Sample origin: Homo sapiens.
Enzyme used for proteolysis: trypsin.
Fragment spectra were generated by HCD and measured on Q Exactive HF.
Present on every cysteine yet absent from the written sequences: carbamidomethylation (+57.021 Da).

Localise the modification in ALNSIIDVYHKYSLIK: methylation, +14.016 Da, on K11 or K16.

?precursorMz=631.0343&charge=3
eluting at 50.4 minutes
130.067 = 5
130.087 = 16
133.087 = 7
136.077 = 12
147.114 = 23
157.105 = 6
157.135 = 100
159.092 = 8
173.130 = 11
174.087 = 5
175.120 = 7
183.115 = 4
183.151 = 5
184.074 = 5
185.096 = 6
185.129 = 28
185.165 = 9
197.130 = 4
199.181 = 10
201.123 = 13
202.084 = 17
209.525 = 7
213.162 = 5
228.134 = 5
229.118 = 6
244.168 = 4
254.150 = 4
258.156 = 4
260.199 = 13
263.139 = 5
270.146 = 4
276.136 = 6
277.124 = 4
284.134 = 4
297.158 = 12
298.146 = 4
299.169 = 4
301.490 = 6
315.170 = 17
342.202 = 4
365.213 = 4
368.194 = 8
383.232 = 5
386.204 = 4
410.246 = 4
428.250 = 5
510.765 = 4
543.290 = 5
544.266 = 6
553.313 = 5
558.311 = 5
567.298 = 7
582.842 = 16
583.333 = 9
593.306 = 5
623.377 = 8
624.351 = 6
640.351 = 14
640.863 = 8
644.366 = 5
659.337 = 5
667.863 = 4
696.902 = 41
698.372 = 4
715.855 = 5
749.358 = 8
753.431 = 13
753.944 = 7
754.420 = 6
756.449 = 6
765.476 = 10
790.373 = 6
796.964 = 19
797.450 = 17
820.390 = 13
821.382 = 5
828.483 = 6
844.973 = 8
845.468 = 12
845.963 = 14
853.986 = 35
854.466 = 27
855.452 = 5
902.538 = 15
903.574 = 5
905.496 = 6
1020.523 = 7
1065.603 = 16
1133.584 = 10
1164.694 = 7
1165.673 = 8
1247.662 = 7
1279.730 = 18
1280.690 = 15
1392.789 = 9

The modification is assigned to K11: ALNSIIDVYHK(+14.02)YSLIK. The fragment evidence, y1 at 147.114, y2 at 260.199 and y5 at 623.377, agrees with K11 but not with K16.

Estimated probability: 90%
Marked peaks:
- a2, 157.14
- y11^2, 696.90
- y14^2, 853.99
- b2, 185.13
- y1, 147.11
- y13^2, 796.96
- y10, 1279.73
- internal NS, 202.08
- y9^2, 582.84
- y8, 1065.60
- y1-NH3, 130.09
- y7, 902.54
- y10^2, 640.35
- y14-NH3^2 isotope, 845.96
- y2, 260.20
- y12^2, 753.43
- internal SI, 201.12
- imm(Y), 136.08
- y14-NH3^2, 845.47
- internal SI-CO, 173.13
- y6, 765.48
- y11, 1392.79
- b4-H2O, 368.19
- y14-H2O^2, 844.97
- y5, 623.38
- y9, 1164.69
- internal ID, 229.12
- internal VY, 263.14
- internal LNSI, 428.25
- internal LN, 228.13
- internal NS-H2O, 184.07
- internal NS-CO, 174.09
- internal IID, 342.20
- b4, 386.20
- internal SI-H2O, 183.12
- b3, 299.17